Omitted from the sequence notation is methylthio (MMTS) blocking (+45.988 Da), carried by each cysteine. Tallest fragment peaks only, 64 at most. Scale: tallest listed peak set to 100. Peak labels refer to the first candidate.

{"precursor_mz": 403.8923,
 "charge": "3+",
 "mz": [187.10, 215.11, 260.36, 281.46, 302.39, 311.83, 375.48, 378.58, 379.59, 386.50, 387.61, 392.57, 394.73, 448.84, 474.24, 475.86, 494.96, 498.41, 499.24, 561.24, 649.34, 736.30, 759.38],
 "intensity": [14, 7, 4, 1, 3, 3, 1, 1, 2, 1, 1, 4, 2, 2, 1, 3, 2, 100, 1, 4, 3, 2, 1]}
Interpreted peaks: 260.36 is y2 +LK, 561.24 is y4 +WD, 498.41 is y8++, 215.11 is b2 +DV, 649.34 is b6, 475.86 is b8++ +WD, 187.10 is a2
Best candidate: DVVHVVWDLK, probability 99%
PTMs: none | Formula: C57H88N14O15 | Mass error: -0.2 ppm | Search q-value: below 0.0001 | Source protein: Regucalcin (BEMITA_LOCUS8780, A0A9P0AGF3) | Order not fixed by the main ion series: D1-V2, V3-V6, W7-D8, L9-K10

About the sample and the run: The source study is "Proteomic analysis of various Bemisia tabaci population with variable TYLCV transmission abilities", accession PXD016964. The sample analysed here came from Bemisia tabaci. Conditions of this sample: material: whole adult insects; medium: cotton seedlings. Digestion protease: trypsin. The data come from LTQ Orbitrap Velos. Fragment m/z values are accurate only to about 0.5.